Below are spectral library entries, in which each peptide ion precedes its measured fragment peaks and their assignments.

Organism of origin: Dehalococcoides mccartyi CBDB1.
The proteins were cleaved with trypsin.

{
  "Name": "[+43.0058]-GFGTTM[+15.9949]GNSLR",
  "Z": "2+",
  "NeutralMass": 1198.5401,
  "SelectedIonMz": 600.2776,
  "MZ": [120.081, 175.119, 177.102, 185.165, 205.097, 210.025, 213.160, 227.175, 248.103, 256.129, 260.197, 288.203, 300.192, 305.124, 340.259, 369.213, 373.282, 375.235, 388.161, 397.695, 400.267, 406.172, 430.208, 435.723, 439.215, 445.712, 451.260, 458.719, 467.725, 468.282, 476.730, 489.279, 494.775, 513.351, 532.255, 541.260, 544.310, 546.299, 550.265, 552.754, 557.377, 560.763, 569.769, 578.777, 582.767, 583.356, 591.274, 628.380, 629.337, 693.334, 712.370, 713.370, 715.411, 730.385, 794.383, 814.476, 831.432, 888.455, 895.431, 901.516, 934.442, 952.452, 986.507, 988.542],
  "ab": [22, 14, 9, 55, 5, 4, 28, 5, 8, 5, 6, 4, 5, 12, 9, 9, 4, 9, 4, 12, 9, 5, 6, 4, 5, 4, 4, 12, 29, 6, 5, 4, 39, 16, 5, 16, 10, 31, 17, 4, 7, 7, 19, 5, 7, 7, 6, 8, 10, 27, 5, 5, 45, 11, 41, 12, 5, 10, 16, 14, 8, 25, 10, 100],
  "ion": ["immonium F", "y1", "", "", "", "", "", "", "b2", "", "", "y2", "", "b3", "", "", "", "y3", "b4-H2O", "y7(2+)", "", "b4", "", "", "y8-H2O(2+)", "", "", "", "y9-H2O(2+)", "", "y9(2+)", "y4", "", "", "", "y10-H2O(2+)", "", "y5", "y10(2+)", "", "", "", "", "", "", "", "prec-H2O(2+)", "", "y6-CH4SO", "y6", "", "", "", "y7-CH4SO", "y7", "", "y8-CH4SO", "y9-CH4SO", "y8", "", "y9-H2O", "y9", "", ""]
}
Confidence in the match: 85%

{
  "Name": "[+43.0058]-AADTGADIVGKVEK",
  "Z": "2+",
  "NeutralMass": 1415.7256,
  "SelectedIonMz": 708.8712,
  "MZ": [147.113, 147.910, 173.438, 173.479, 186.087, 210.025, 233.528, 241.819, 258.108, 272.213, 276.155, 276.913, 279.016, 301.114, 318.147, 322.561, 323.349, 331.167, 375.222, 392.544, 395.115, 402.162, 441.172, 459.184, 477.415, 503.323, 508.171, 508.290, 528.224, 558.816, 560.339, 586.300, 595.306, 607.045, 616.328, 643.361, 649.495, 651.853, 659.408, 660.833, 678.361, 687.367, 688.308, 691.380, 691.859, 699.868, 700.359, 772.489, 773.494, 792.417, 887.530, 941.578, 943.634, 958.552, 958.668, 987.791, 1015.576, 1052.542, 1101.726, 1116.626, 1186.554, 1192.834, 1231.652, 1270.823],
  "ab": [17, 27, 10, 10, 25, 24, 11, 11, 20, 11, 19, 10, 12, 26, 11, 11, 13, 11, 15, 13, 11, 19, 31, 21, 12, 10, 12, 13, 12, 51, 55, 13, 18, 10, 32, 12, 12, 49, 41, 10, 16, 100, 11, 88, 11, 16, 69, 19, 20, 10, 52, 19, 10, 29, 13, 10, 84, 13, 13, 64, 14, 10, 32, 10],
  "ion": ["y1", "", "", "", "b2", "", "", "", "", "", "y2", "", "", "b3", "", "", "", "", "y3", "", "", "b4", "b5-H2O", "b5", "", "y4", "", "y10(2+)", "", "y11(2+)", "y5", "", "", "", "y12(2+)", "", "", "y13(2+)", "y6", "", "", "", "", "", "", "prec-H2O(2+)", "prec-NH3(2+)", "y7", "", "", "", "", "", "y9", "", "", "y10", "", "", "y11", "", "", "y12", ""]
}
Confidence in the match: 90%

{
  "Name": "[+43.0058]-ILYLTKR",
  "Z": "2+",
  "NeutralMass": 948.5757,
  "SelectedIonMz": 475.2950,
  "MZ": [125.182, 125.303, 129.102, 132.825, 133.978, 135.081, 136.075, 145.960, 151.351, 153.656, 157.097, 167.484, 175.119, 199.180, 210.025, 211.133, 225.159, 227.175, 234.233, 245.597, 249.159, 251.069, 252.968, 255.160, 265.555, 270.182, 277.847, 280.068, 304.582, 317.702, 338.195, 338.760, 340.707, 357.365, 358.601, 365.011, 367.078, 388.223, 395.187, 397.251, 404.262, 430.243, 431.362, 433.247, 451.167, 453.792, 457.279, 466.779, 517.346, 564.952, 623.564, 644.040, 651.519, 680.410, 724.381, 758.075, 762.486, 793.494, 803.633, 853.004, 856.252, 924.548],
  "ab": [4, 3, 46, 2, 3, 3, 10, 2, 3, 2, 26, 3, 12, 15, 8, 5, 5, 9, 5, 5, 9, 5, 6, 5, 5, 23, 5, 5, 6, 4, 5, 5, 25, 4, 6, 5, 5, 8, 6, 12, 16, 11, 6, 9, 4, 29, 5, 27, 46, 5, 5, 5, 6, 100, 5, 5, 6, 64, 5, 5, 5, 5],
  "ion": ["", "", "a1", "", "", "", "immonium Y", "", "", "", "b1", "", "y1", "", "", "", "", "", "", "", "", "", "", "", "", "b2", "", "", "", "", "", "", "y5(2+)", "", "", "", "", "", "", "y6(2+)", "y3", "", "", "b3", "", "", "", "prec-NH3(2+)", "y4", "", "", "", "", "y5", "", "", "", "y6", "", "", "", ""]
}
Confidence in the match: 85%

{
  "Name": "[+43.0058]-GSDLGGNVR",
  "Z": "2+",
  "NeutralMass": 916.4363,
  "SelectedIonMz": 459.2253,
  "MZ": [129.102, 130.086, 143.118, 147.112, 149.045, 159.113, 175.119, 185.055, 185.165, 187.108, 187.145, 188.066, 201.123, 213.159, 215.139, 221.084, 225.042, 239.095, 242.077, 246.181, 249.987, 260.088, 260.197, 274.077, 281.052, 285.083, 294.148, 295.103, 303.093, 308.182, 310.597, 327.167, 369.121, 370.171, 377.063, 378.867, 384.189, 388.182, 401.468, 408.672, 420.213, 427.707, 428.718, 445.253, 449.764, 479.284, 481.672, 485.246, 502.274, 537.305, 560.278, 615.359, 633.317, 639.364, 684.339, 689.316, 691.901, 702.362, 703.366, 704.352, 730.386, 799.412, 817.412, 903.281],
  "ab": [7, 5, 3, 5, 3, 3, 6, 2, 3, 2, 17, 2, 4, 2, 4, 6, 3, 3, 10, 4, 2, 4, 3, 2, 2, 24, 2, 4, 16, 4, 2, 3, 2, 2, 8, 2, 2, 3, 2, 3, 3, 7, 5, 17, 2, 2, 3, 3, 100, 2, 5, 24, 5, 5, 7, 2, 2, 3, 10, 23, 10, 2, 3, 3],
  "ion": ["", "", "", "", "", "", "y1", "", "", "", "", "b2", "", "", "", "", "", "", "", "", "", "", "", "", "", "b3-H2O", "", "", "b3", "y6(2+)", "", "", "", "", "", "", "", "", "", "", "", "", "", "y4", "", "", "", "y5-NH3", "y5", "", "", "y6", "", "", "", "", "", "", "", "", "y7", "y8-H2O", "y8", ""]
}
Confidence in the match: 85%

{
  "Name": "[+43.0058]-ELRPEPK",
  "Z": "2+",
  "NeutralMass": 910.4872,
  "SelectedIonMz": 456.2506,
  "MZ": [129.102, 145.061, 147.113, 173.056, 175.119, 185.165, 193.495, 213.159, 215.102, 226.155, 244.166, 276.088, 276.134, 276.167, 296.150, 315.167, 319.650, 334.162, 370.227, 378.154, 383.204, 387.198, 393.221, 401.215, 403.858, 404.226, 416.701, 425.704, 425.741, 434.749, 439.859, 442.240, 447.245, 447.740, 470.262, 479.258, 486.305, 487.263, 496.286, 497.065, 514.299, 551.261, 556.286, 561.300, 574.296, 591.294, 595.353, 608.788, 612.484, 613.369, 625.330, 638.295, 640.343, 648.277, 651.311, 668.337, 671.312, 689.320, 728.393, 735.312, 739.446, 753.320, 783.403, 852.394],
  "ab": [15, 5, 10, 7, 10, 15, 4, 4, 4, 14, 81, 4, 5, 8, 4, 4, 4, 4, 19, 5, 6, 6, 6, 17, 4, 25, 4, 7, 5, 13, 4, 8, 7, 12, 6, 4, 6, 6, 20, 4, 34, 9, 4, 5, 16, 16, 4, 4, 4, 8, 10, 14, 12, 4, 11, 100, 4, 23, 8, 7, 7, 24, 6, 5],
  "ion": ["y1-H2O", "a1", "y1", "b1", "", "", "", "", "", "y2-H2O", "y2", "", "", "", "", "", "", "", "y6(2+)", "", "int. RPE", "", "", "", "", "", "", "", "", "", "", "b3", "prec-H2O(2+)", "prec-NH3(2+)", "y4", "", "", "", "int. LRPE", "", "", "", "", "", "", "", "", "", "", "", "", "", "a5", "", "b5-NH3", "b5", "", "", "", "", "y6", "", "", ""]
}
Confidence in the match: 85%